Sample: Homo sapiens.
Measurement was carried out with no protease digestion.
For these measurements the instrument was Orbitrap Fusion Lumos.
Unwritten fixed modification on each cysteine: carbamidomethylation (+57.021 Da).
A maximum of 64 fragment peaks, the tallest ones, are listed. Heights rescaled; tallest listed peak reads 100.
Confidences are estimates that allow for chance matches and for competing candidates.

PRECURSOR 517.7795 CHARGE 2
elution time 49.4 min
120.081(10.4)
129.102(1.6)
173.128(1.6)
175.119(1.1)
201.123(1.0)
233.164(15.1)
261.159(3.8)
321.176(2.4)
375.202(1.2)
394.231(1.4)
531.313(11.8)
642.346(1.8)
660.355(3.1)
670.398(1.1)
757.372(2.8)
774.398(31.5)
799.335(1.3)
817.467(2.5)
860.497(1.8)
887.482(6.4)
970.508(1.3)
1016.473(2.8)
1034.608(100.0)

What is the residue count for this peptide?
It contains 9 residues.

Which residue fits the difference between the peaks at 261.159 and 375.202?
The match is asparagine (N): gap 114.043, residue mass 114.043.

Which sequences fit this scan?
FLNEPLSSK
ID confidence: high, 99%
Other candidates: -

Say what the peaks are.
774.398 = y7, 233.164 = a2, 531.313 = y5, 120.081 = Imm-F, 887.482 = y8, 261.159 = b2, 660.355 = y6, 757.372 = y7-NH3, 321.176 = y3, 642.346 = y6-H2O, 129.102 = y1-H2O, 173.128 = int(LS-CO), 375.202 = b3, 201.123 = int(LS)

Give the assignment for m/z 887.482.
That peak, m/z 887.482, is y8: the last 8 residues (LNEPLSSK), charge 1+.

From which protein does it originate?
Outer kinetochore KNL1 complex subunit KNL1 (KNL1, Q8NG31), residues 1079 to 1087.

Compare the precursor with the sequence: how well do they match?
Against the calculated m/z of 517.7795, the error is 0.0 ppm.